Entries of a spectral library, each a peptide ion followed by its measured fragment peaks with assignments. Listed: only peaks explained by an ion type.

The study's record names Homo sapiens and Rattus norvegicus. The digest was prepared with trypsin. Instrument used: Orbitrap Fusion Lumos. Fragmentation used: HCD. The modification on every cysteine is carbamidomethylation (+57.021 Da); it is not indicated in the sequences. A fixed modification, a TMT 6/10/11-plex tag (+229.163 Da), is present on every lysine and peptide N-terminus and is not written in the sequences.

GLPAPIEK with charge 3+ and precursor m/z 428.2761
102.056 / 14 Imm-E, 183.151 / 256 internal LP-CO
211.146 / 39 internal LP, 230.172 / 306 whole tag
259.199 / 41 a1, 287.194 / 237 b1
372.284 / 337 a2, 376.279 / 297 y1
400.279 / 999 b2, 487.312 / 86 y2-H2O
497.332 / 166 b3, 505.322 / 589 y2
540.375 / 310 a4, 568.370 / 654 b4
618.407 / 248 y3, 715.461 / 71 y4
Assignment confidence: 98%

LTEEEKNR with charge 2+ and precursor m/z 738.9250
175.120 / 230 y1, 230.172 / 999 whole tag
315.262 / 137 a1, 343.257 / 109 b1
646.424 / 76 y3, 702.392 / 57 b4
730.417 / 182 parent-NH3 2+, 775.465 / 58 y4
1134.601 / 136 y7
Assignment confidence: 98%

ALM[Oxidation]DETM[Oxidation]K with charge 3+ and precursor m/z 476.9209
102.056 / 143 Imm-E, 230.172 / 999 whole tag
273.214 / 126 a1, 301.209 / 338 b1
376.278 / 722 y1, 386.299 / 113 a2
414.295 / 697 b2, 459.317 / 379 y2-CH4SO
497.332 / 127 b3-CH4SO, 523.315 / 151 y2
560.365 / 235 y3-CH4SO, 561.331 / 128 b3
612.360 / 440 b4-CH4SO, 624.364 / 79 y3
676.359 / 165 b4
Assignment confidence: 99%